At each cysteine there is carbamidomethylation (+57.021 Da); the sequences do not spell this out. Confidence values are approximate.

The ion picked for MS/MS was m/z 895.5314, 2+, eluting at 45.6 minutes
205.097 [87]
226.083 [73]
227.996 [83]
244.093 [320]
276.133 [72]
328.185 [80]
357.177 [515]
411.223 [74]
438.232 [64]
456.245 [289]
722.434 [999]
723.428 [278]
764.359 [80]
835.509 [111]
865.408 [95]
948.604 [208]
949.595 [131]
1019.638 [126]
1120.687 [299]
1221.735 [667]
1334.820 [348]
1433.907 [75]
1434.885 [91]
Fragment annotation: 226.083 is b2-H2O, 244.093 is b2, 328.185 is internal DIV, 357.177 is b3, 438.232 is b4-H2O, 456.245 is b4, 722.434 is y7, 835.509 is y8, 948.604 is y9, 1019.638 is y10, 1120.687 is y11, 1221.735 is y12, 1334.820 is y13
Possible peptides: {"QDIVITTALIPGRPAPK": "99%"}
Mods: none
Elemental formula: C81H140N22O23
Calculated mass: 1789.0462 Da
Error: +1.2 ppm
Intensity explained: 79%
Bond coverage: 9 of 16
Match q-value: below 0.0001
Protein: NAD(P) transhydrogenase subunit alpha part 1 (CCNA_03414, A0A0H3CC88)
Position in protein: 256-272
Taxon: Caulobacter vibrioides
Neutral mass: 1789.048 Da
Order not shown by the fragments: Q1-D2, P11-K17

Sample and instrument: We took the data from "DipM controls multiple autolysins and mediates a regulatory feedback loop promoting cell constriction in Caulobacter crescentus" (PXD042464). Sample organism: Caulobacter vibrioides. enzyme=trypsin. Acquired on Q Exactive Plus with HCD.